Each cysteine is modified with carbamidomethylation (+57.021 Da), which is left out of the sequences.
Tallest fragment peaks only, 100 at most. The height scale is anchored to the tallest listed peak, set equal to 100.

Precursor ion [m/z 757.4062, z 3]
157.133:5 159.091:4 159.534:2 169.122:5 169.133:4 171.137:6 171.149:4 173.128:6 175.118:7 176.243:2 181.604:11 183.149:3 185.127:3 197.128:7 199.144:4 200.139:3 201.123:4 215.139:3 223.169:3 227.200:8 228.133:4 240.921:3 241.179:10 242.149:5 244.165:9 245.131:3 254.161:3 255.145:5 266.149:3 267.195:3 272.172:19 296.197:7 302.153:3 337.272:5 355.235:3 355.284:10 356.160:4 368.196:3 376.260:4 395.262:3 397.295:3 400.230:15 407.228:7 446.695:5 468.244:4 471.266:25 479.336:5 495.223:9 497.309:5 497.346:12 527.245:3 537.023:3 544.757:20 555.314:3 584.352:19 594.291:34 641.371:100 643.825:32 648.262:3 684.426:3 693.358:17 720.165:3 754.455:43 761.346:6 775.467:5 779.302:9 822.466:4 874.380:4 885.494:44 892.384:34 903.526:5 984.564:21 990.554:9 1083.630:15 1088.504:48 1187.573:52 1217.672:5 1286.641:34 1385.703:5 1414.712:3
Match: MPDGSYQLPVVVVMLGLAQPR
Estimated confidence: 98%
PTMs: none | Monoisotopic mass: 2269.1963 Da | Mass error: +0.2 ppm | Intensity explained: 64% | Bonds covered: 13 of 20 | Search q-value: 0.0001 | Source protein: SD07787p (Mipep, Q8T8Q1) | Location: 440-460 | Measured neutral mass: 2269.197 Da
Fragment matches: 157.133 internal LA-CO; 169.133 internal PV-CO; 171.149 internal VV-CO; 175.118 y1; 185.127 internal LA; 197.128 internal PV; 199.144 internal VV; 242.149 internal QL; 245.131 internal ML; 254.161 y2-H2O; 255.145 y2-NH3; 272.172 y2; 296.197 internal PVV; 302.153 internal MLG; 355.235 internal LGLA; 395.262 internal PVVV; 400.230 y3; 471.266 y4; 584.352 y5; 641.371 y6; 648.262 internal PDGSYQ; 754.455 y7; 779.302 b7; 874.380 b8-H2O; 885.494 y8; 892.384 b8; 984.564 y9; 1083.630 y10; 1088.504 b10; 1187.573 b11; 1286.641 b12; 1385.703 b13

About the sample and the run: The specimen is from Drosophila melanogaster. Sample details: material: ovary; genotype: transgenic Zucchini-TurboID; treatment: bait: Zucchini-TurboID; extract: streptavidin-enriched biotinylated peptides. Protein cleavage by trypsin. Run on Orbitrap Eclipse, fragmented with HCD.